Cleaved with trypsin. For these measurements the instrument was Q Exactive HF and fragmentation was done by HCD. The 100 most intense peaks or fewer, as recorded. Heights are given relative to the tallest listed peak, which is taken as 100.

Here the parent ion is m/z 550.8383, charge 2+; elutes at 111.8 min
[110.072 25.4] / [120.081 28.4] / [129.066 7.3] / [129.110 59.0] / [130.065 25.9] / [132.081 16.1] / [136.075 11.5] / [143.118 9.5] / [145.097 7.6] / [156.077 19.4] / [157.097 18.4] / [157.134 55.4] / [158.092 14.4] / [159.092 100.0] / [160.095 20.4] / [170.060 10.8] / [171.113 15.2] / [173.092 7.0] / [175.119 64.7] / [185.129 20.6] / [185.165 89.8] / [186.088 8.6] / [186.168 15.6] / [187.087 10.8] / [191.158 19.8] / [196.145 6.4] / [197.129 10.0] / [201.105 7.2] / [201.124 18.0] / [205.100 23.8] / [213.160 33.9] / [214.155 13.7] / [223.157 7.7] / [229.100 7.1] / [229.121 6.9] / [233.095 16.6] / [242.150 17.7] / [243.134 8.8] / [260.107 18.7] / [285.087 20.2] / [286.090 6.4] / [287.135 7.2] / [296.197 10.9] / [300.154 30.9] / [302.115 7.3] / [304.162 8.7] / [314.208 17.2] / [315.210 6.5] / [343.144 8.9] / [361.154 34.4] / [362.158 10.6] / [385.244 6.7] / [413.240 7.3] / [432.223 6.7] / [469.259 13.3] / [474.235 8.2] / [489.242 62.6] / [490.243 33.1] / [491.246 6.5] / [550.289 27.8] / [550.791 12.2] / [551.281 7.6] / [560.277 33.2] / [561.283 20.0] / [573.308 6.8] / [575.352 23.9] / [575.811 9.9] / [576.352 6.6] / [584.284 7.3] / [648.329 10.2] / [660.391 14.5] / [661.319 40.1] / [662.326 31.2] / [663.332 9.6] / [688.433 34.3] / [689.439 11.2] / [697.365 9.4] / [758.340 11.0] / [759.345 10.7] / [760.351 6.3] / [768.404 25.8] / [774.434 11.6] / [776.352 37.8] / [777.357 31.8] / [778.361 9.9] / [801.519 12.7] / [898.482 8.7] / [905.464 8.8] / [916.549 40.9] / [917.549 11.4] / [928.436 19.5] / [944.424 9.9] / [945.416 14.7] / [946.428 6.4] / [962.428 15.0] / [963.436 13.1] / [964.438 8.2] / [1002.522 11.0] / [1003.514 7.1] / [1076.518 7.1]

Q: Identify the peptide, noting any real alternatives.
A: AIDILTTVVR [99%]

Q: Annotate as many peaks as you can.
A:
157.134 a2
158.092 y1-NH3
175.119 y1
185.129 b2
300.154 b3
385.244 a4
413.240 b4
575.352 y5
576.352 y5 isotope
688.433 y6
689.439 y6 isotope
801.519 y7
916.549 y8
917.549 y8 isotope

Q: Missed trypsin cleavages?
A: Count: 0.